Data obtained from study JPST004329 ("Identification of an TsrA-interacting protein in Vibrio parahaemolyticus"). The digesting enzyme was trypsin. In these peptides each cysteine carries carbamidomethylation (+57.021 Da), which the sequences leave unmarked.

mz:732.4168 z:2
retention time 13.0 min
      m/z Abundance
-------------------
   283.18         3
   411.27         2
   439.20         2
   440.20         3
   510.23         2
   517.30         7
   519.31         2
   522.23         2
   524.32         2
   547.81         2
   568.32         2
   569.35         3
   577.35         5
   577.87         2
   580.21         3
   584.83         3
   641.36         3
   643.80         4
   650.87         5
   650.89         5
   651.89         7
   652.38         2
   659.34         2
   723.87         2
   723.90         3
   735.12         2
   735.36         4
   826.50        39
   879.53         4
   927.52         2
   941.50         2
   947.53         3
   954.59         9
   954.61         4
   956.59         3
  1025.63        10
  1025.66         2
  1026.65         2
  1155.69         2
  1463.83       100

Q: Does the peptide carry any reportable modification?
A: No, none.

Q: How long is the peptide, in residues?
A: The peptide has 12 residues.

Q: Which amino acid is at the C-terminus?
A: It is lysine (K).

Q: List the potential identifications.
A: YFQAKPVIEQLK
Assignment confidence: secure, 99%
Other possibilities: nothing close

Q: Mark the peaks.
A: 510.23 [b4], 517.30 [y4], 577.35 [y10^2], 650.87 [y11^2], 723.90 [parent-NH3^2], 826.50 [y7], 947.53 [b8], 954.59 [y8], 1025.63 [y9], 1463.83 [parent]

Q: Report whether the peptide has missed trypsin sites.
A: It has none.

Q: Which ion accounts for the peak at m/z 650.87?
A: The signal at m/z 650.87 is annotated y11^2: the last 11 residues (FQAKPVIEQLK), charge 2+.

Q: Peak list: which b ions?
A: b4 and b8.